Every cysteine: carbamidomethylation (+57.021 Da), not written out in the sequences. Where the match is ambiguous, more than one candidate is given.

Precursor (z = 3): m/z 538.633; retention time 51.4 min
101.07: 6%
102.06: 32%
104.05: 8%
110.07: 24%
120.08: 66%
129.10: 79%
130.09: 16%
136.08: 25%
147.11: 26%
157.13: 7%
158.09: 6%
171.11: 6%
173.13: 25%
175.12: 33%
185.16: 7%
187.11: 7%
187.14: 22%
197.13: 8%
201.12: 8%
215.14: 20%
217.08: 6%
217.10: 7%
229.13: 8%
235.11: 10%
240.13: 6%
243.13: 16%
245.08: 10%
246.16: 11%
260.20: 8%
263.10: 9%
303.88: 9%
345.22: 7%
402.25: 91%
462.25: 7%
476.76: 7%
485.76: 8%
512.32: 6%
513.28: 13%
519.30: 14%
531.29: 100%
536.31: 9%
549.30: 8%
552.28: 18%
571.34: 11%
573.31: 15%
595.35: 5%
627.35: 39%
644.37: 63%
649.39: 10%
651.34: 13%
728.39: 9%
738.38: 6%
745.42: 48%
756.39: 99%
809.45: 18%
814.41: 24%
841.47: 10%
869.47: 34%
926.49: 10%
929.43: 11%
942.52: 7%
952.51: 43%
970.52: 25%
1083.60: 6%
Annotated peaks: y1 +R (175.12), y2 +A (246.16), y3 +V (345.22), y4 +G (402.25), y5 +E (531.29), y6 +L (644.37), y7 +T (745.42), b4 (512.32), b5 +D (627.35), b6 +E (756.39), b7 +L (869.47), b8 +T (970.52), b8^2+ (485.76), b9 +L (1083.60), y1-NH3 (158.09), y2-NH3 (229.13), y5-H2O (513.28), y7-NH3 (728.39), y8-NH3 (841.47), b6-H2O (738.38), b8-H2O (952.51), b8-H2O^2+ (476.76), a1 (102.06), a8 (942.52), int(VA) (171.11), int(LT-CO) (187.14), int(LT-H2O) (197.13), int(LT) (215.14), int(DE-CO) (217.08), int(EL) (243.13), int(DE) (245.08)
Leading candidate: ERLLDELTLEGVAR
Confidence: high, 99%
Intensity explained: 60% | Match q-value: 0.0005 | Precursor neutral mass: 1612.877 Da | Order not fixed by the main ion series: E1-L4

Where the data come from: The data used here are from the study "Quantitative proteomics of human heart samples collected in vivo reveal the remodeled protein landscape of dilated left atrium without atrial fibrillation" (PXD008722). Taxon: Homo sapiens. Sample details: material: right atrium biopsy; clinical group: mitral valve regurgitation; fraction: 10. Proteins were digested with trypsin. Instrument: Q Exactive; fragmentation: HCD.